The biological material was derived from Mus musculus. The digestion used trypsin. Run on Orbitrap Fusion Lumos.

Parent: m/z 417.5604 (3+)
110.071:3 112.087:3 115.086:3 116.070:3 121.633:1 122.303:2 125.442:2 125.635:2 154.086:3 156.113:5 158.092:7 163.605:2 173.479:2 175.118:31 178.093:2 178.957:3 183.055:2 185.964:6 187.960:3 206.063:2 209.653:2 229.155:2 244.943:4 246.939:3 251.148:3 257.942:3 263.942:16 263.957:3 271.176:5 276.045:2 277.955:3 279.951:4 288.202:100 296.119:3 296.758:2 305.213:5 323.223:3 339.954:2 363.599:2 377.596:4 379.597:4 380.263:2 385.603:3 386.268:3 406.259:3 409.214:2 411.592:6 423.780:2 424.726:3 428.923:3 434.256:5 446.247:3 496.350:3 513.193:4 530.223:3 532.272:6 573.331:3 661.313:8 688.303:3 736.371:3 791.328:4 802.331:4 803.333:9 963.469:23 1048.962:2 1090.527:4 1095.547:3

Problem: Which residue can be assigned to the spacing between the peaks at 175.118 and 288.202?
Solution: The gap equals 113.084 and corresponds to leucine or isoleucine (L/I), which has a residue mass of 113.084.

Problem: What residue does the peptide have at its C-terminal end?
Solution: R = arginine.

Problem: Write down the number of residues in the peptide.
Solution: 7 residues.

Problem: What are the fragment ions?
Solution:
y1: 175.12
y2: 288.20
y4: 532.27
y5: 661.31
y6^2: 409.21
b1: 434.26
b4^2: 424.73
b5: 963.47
y1-17: 158.09
y2-17: 271.18
b2-17: 573.33
a1: 406.26
int. REED: 530.22
imm. R-17: 112.09
whole tag: 305.21

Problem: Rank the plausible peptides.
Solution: [+304.2071]-EREEDLR
Reliability: 99%
Other possibilities: none

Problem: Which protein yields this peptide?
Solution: Ras-related GTP-binding protein A (Rraga, Q80X95), residues 143 to 149; the same sequence is also encoded elsewhere (other genes: 1).

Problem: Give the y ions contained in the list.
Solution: y1, y2, y4, y5 and y6.